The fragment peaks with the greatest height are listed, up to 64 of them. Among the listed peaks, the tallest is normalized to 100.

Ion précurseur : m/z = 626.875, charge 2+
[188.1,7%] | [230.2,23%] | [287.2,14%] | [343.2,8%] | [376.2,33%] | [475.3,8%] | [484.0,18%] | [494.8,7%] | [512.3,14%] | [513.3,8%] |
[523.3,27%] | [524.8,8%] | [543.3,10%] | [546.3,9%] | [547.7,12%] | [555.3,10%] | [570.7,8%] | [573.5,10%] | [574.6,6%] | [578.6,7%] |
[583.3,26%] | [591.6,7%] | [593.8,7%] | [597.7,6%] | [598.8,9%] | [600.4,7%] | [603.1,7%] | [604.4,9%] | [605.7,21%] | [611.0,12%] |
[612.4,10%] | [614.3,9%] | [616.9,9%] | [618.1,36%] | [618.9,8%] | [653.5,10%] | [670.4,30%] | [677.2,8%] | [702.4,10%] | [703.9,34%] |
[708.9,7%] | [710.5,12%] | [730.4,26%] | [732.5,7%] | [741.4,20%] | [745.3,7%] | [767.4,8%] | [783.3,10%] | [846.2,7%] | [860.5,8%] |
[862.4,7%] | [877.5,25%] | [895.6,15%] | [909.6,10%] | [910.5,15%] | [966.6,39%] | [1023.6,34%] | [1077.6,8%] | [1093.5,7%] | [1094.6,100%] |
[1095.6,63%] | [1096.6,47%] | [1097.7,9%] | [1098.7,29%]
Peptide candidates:
1. [TMT6plex]-GPQAFFK[TMT6plex] | 98%
PTMs: a TMT 6/10/11-plex tag on the N-terminus and a TMT 6/10/11-plex tag on K7 | Bond coverage: 5 of 6 | Source protein: Mitochondrial dicarboxylate carrier (Slc25a10, O89035) | Species: Rattus norvegicus | Measured neutral mass: 1251.735 Da
Ions assigned:
287.2 b(1)
376.2 y(1)
484.0 y(6)²⁺
512.3 b(3)
523.3 y(2)
555.3 a(4)
583.3 b(4)
618.1 parent-H2O²⁺
670.4 y(3)
702.4 a(5)
730.4 b(5)
741.4 y(4)
860.5 b(6)-NH3
877.5 b(6)
966.6 y(6)

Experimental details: The sample was prepared from Rattus norvegicus. Experimental condition: strain: Han Wistar (RjHan:WI); time: 12 weeks on diet; diet: CDAA and CSAA animals mixed in one TMT plex. enzyme=trypsin. MS/MS on Orbitrap Fusion Lumos, fragmentation by CID. Fragments were measured at unit resolution, so match them within 0.5 m/z.